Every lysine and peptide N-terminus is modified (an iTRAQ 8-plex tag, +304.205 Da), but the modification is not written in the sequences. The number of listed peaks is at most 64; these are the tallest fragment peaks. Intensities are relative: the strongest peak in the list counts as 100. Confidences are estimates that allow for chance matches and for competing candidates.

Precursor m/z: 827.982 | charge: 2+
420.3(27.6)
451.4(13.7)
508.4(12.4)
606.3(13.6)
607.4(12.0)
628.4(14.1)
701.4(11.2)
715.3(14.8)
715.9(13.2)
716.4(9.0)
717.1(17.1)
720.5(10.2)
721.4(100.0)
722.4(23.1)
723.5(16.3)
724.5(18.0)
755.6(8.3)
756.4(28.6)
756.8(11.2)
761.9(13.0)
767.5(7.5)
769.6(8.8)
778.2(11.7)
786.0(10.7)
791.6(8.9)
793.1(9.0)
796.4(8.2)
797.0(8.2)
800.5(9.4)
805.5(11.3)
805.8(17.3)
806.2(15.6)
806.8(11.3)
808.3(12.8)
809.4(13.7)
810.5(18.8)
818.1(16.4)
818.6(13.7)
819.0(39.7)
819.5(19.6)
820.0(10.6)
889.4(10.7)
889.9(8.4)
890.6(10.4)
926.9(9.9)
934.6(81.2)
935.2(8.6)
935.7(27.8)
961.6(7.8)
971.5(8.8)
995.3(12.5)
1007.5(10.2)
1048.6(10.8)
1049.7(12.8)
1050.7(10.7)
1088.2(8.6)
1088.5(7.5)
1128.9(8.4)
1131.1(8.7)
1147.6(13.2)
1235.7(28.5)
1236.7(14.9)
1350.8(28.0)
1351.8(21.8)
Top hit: DWN[+0.9840]TLIVGK, probability 0.99
Modifications: deamidation on N3
Formula: C62[13C]14H123N17[15N]2O21
Theoretical neutral mass: 1653.9551 Da
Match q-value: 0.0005
Measured neutral mass: 1653.949 Da
Residues the ladder does not order: T4-L5
Peak identities: y1 (451.4), y2 (508.4), y3 (607.4), y4 (720.5), y6 (934.6), y7 (1049.7), y8 (1235.7), b1 (420.3), b2 (606.3), b3 (721.4), b6 (1048.6), b7 (1147.6), p-H2O^2+ (819.0), b3 M+1 (722.4), y7 M+1 (1050.7), y8 M+1 (1236.7)

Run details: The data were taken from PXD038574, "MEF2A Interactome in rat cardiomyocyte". Organism(s): Rattus norvegicus. Affinity purification of Flag-tagged MEF2A from primary neonatal rat cardiomyocytes was used to define the MEF2A interactome. Sample conditions: strain: Sprague Dawley; material: primary neonatal cardiomyocytes; treatment: anti-Flag immunoprecipitation; medium: DMEM/F12 with 10% fetal bovine serum; mixed conditions: 3 Flag-MEF2A transfected and 3 non-transfected control IPs. Digestion protease: trypsin. MS instrument: Orbitrap Fusion | fragmentation: CID. Fragment m/z values are accurate only to about 0.5.